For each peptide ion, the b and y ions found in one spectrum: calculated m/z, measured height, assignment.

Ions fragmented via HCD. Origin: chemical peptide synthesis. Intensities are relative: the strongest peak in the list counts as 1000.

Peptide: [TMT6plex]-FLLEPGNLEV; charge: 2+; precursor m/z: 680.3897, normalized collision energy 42
<pre>
118.086 <50> (y1)
247.129 <10> (y2)
377.239 <420> (b1)
490.323 <720> (b2)
603.407 <620> (b3)
628.330 <10> (y6)
732.449 <1000> (b4)
829.502 <20> (b5)
886.524 <140> (b6)
983.541 <10> (y9)
1000.567 <150> (b7)
</pre>

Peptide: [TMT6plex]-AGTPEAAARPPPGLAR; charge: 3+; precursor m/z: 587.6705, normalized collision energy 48
<pre>
175.119 <1000> (y1)
246.156 <130> (y2)
257.161 <60> (y5²⁺)
301.207 <180> (b1)
305.687 <110> (y6²⁺)
354.214 <40> (y7²⁺)
358.229 <220> (b2)
359.240 <50> (y3)
416.262 <100> (y4)
459.276 <730> (b3)
513.314 <250> (y5)
527.796 <80> (b9²⁺)
538.820 <60> (y11²⁺)
610.367 <250> (y6)
651.867 <40> (y13²⁺)
673.375 <30> (b12²⁺)
685.372 <370> (b5)
701.886 <50> (b13²⁺)
702.391 <50> (y14²⁺)
707.420 <560> (y7)
756.409 <170> (b6)
758.428 <20> (b14²⁺)
827.446 <80> (b7)
898.483 <40> (b8)
</pre>

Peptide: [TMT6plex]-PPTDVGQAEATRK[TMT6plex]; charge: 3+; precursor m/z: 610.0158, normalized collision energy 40
<pre>
327.223 <46> (b1)
352.734 <230> (y4²⁺)
376.276 <609> (y1)
452.774 <34> (y6²⁺)
525.323 <69> (b3)
545.314 <92> (y8²⁺)
594.849 <667> (y9²⁺)
640.350 <1000> (b4)
652.362 <92> (y10²⁺)
702.886 <103> (y11²⁺)
704.462 <80> (y4)
726.886 <80> (b12²⁺)
739.419 <218> (b5)
751.412 <563> (y12²⁺)
796.440 <241> (b6)
833.504 <57> (y5)
904.541 <126> (y6)
924.499 <172> (b7)
995.536 <69> (b8)
1089.621 <276> (y8)
1124.578 <126> (b9)
1188.690 <207> (y9)
1296.663 <46> (b11)
1303.717 <92> (y10)
1404.764 <138> (y11)
1501.817 <471> (y12)
</pre>

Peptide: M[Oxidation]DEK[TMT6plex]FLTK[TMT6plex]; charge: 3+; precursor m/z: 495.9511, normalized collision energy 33
<pre>
263.070 <130> (b2)
375.189 <330> (b4²⁺)
376.276 <290> (y1)
392.112 <70> (b3)
448.723 <70> (b5²⁺)
477.323 <1000> (y2)
547.871 <220> (y5²⁺)
590.407 <340> (y3)
612.392 <130> (y6²⁺)
669.905 <80> (y7²⁺)
737.476 <140> (y4)
896.439 <10> (b5)
</pre>

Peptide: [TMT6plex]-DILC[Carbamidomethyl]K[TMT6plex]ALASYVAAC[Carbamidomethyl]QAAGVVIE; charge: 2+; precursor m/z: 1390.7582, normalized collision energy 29
<pre>
261.145 <20> (y2)
345.197 <40> (b1)
360.213 <10> (y3)
458.281 <30> (b2)
571.365 <30> (b3)
587.340 <20> (y6)
731.396 <20> (b4)
786.436 <20> (y8)
846.992 <110> (b11²⁺)
882.510 <100> (b12²⁺)
918.029 <120> (b13²⁺)
946.466 <20> (y9)
998.044 <100> (b14²⁺)
1062.073 <260> (b15²⁺)
1097.592 <550> (b16²⁺)
1133.110 <660> (b17²⁺)
1159.691 <40> (b6)
1161.621 <700> (b18²⁺)
1162.121 <580> (y20²⁺)
1211.155 <1000> (b19²⁺)
1260.690 <830> (b20²⁺)
1272.775 <70> (b7)
1317.232 <330> (b21²⁺)
1343.812 <100> (b8)
1430.844 <30> (b9)
1593.907 <30> (b10)
1692.976 <80> (b11)
1764.013 <50> (b12)
1835.050 <30> (b13)
</pre>